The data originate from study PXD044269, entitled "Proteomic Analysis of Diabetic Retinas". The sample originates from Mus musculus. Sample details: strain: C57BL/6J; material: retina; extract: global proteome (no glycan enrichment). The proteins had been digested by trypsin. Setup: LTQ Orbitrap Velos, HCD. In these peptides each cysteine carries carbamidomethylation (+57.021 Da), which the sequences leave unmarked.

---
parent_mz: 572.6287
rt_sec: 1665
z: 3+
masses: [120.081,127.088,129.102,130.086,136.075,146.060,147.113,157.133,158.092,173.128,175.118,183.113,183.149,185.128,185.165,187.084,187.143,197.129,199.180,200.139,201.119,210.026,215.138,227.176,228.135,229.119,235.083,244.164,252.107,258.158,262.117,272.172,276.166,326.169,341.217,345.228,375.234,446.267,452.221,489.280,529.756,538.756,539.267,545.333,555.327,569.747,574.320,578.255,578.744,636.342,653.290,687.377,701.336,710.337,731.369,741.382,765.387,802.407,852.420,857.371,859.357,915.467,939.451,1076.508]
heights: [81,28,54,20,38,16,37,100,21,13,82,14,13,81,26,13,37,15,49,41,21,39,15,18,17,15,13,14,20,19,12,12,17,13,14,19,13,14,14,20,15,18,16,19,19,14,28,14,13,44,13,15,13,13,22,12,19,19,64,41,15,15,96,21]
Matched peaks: {"y1 +R": 175.118, "y2 +T": 276.166, "y3 +V": 375.234, "y4 +N": 489.280, "y5 +F": 636.342, "y6 +E": 765.387, "y7 +S": 852.420, "y8 +S": 939.451, "y9 +H": 1076.508, "y9²⁺": 538.756, "y11²⁺ +DN": 653.290, "b2 +LA": 185.128, "y1-NH3": 158.092, "y2-H2O": 258.158, "y9-H2O²⁺": 529.756, "a2": 157.133, "int. LL-CO": 199.180, "int. LL": 227.176, "int. LD": 229.119, "int. NH": 252.107, "int. FN": 262.117, "imm. F": 120.081}
Best hit: LALLDNHSSEFNVTR, secure, 99%
PTMs: none
Chemical formula: C74H118N22O25
Calculated mass: 1714.8638 Da
Mass error: +0.2 ppm
Backbone bonds with an ion: 11 of 14
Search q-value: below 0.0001
Source protein: Lon protease homolog, mitochondrial (Lonp1, Q8CGK3)
Position in protein: 434-448